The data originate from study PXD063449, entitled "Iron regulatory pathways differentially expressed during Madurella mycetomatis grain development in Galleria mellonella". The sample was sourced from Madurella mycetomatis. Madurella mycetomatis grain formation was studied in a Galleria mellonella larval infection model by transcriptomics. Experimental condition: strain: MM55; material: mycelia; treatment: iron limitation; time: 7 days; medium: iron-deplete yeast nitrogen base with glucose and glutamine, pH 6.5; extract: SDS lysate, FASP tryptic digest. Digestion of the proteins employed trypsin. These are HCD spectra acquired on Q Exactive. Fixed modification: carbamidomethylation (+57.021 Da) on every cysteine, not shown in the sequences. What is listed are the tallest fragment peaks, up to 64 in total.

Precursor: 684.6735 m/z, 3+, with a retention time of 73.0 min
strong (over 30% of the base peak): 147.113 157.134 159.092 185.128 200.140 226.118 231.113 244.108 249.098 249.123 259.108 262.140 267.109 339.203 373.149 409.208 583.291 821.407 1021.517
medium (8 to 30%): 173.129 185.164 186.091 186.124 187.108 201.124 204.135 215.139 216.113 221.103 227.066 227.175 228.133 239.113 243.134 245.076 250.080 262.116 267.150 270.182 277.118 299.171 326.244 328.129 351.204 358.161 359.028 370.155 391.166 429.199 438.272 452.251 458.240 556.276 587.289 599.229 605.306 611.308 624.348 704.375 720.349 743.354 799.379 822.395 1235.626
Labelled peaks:
| m/z | ion |
|---|---|
| 147.113 | y1 |
| 204.135 | y2 |
| 351.204 | y3 |
| 452.251 | y4 |
| 583.291 | y5 |
| 720.349 | y6 |
| 821.407 | y7 |
| 1021.517 | y9 |
| 1235.626 | y11 |
| 277.118 | b2 |
| 391.166 | b3 |
| 186.124 | y2-H2O |
| 187.108 | y2-NH3 |
| 259.108 | b2-H2O |
| 373.149 | b3-H2O |
| 249.123 | a2 |
| 299.171 | NIA internal |
| 358.161 | LED internal |
| 370.155 | THM internal |
| 429.199 | ALED internal |
Likeliest peptide: EFNIALEDVSITHMTFGK - 99%
PTMs: none; Formula: C92H142N22O29S; Share of listed intensity explained: 34%; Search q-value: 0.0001; From protein: Prohibitin (MMYC01_201135, A0A175WDS8); Taxon: Madurella mycetomatis; Observed mass: 2050.999 Da; Order not fixed by the main ion series: E1-F2, I4-E7, D8-V9, S10-I11
Apparently also in the isolation window: EHPQLVWTVKEDDENLGWFFDK/4 at m/z 683.83, with y2 262.140, b2 267.109, y3 409.208, y4 556.276, b5 605.306, b6 704.375, y6 799.379